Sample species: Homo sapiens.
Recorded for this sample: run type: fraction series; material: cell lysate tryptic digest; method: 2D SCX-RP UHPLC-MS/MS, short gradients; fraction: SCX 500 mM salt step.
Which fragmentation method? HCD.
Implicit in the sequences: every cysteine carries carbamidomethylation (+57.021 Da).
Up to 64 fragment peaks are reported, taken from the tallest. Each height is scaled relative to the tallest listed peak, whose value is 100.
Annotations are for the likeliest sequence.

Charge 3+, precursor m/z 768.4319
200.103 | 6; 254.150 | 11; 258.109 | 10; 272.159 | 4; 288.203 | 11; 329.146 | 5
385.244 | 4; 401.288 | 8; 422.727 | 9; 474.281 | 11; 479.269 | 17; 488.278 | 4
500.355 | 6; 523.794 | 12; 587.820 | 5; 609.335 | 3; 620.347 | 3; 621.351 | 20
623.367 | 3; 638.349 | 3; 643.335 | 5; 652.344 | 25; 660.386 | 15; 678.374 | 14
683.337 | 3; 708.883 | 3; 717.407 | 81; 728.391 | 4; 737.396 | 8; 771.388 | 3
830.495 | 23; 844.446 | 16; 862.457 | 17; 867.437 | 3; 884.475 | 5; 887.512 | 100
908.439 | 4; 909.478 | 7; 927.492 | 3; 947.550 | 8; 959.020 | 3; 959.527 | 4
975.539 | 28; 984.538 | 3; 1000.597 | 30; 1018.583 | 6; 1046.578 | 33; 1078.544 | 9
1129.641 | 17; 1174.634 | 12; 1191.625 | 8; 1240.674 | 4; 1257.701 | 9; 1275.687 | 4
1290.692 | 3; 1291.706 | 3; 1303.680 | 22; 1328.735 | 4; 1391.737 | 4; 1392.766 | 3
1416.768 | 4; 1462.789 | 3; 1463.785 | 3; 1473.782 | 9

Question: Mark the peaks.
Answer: y(2) +IR at 288.20 | y(3) +L at 401.29 | y(4) +V at 500.36 | y(5) +C at 660.39 | y(6) +G at 717.41 | y(7) +L at 830.50 | y(8) +G at 887.51 | y(9) +L at 1000.60 | y(10) +E at 1129.64 | y(11) +Q at 1257.70 | y(12) +A at 1328.74 | b(4) at 474.28 | b(5) +F at 621.35 | b(6) +G at 678.37 | b(8) +PS at 862.46 | b(9) +L at 975.54 | b(9)^2 at 488.28 | b(10) +A at 1046.58 | b(10)^2 at 523.79 | b(11) +Q at 1174.63 | b(11)^2 at 587.82 | b(12) +E at 1303.68 | b(12)^2 at 652.34 | b(13) +L at 1416.77 | b(13)^2 at 708.88 | b(14) +G at 1473.78 | b(14)^2 at 737.40 | y(11)-NH3 at 1240.67 | y(11)-H2O^2 at 620.35 | b(8)-H2O at 844.45 | b(8)-H2O^2 at 422.73 | b(9)-H2O^2 at 479.27 | b(12)-H2O^2 at 643.34 | b(14)-H2O^2 at 728.39 | a(9) at 947.55 | a(10) at 1018.58 | a(12) at 1275.69 | internal AQ at 200.10 | internal SLA-H2O at 254.15 | internal QE at 258.11 | internal SLA at 272.16 | internal AQE at 329.15

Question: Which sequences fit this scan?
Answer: RGFLFGPSLAQELGLGCVLIR
Chance of being right: 99%

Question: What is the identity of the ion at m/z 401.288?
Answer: The ion y(3) gives the peak at m/z 401.288; it corresponds to the last 3 residues (LIR), charge 1+.

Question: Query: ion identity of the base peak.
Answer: That's y(8) at m/z 887.512, in other words the last 8 residues (GLGCVLIR), charge 1+.

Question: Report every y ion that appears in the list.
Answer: y2, y3, y4, y5, y6, y7, y8, y9, y10, y11 and y12.

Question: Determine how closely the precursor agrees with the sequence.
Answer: Calculated m/z: 768.4279; error: +5.2 ppm.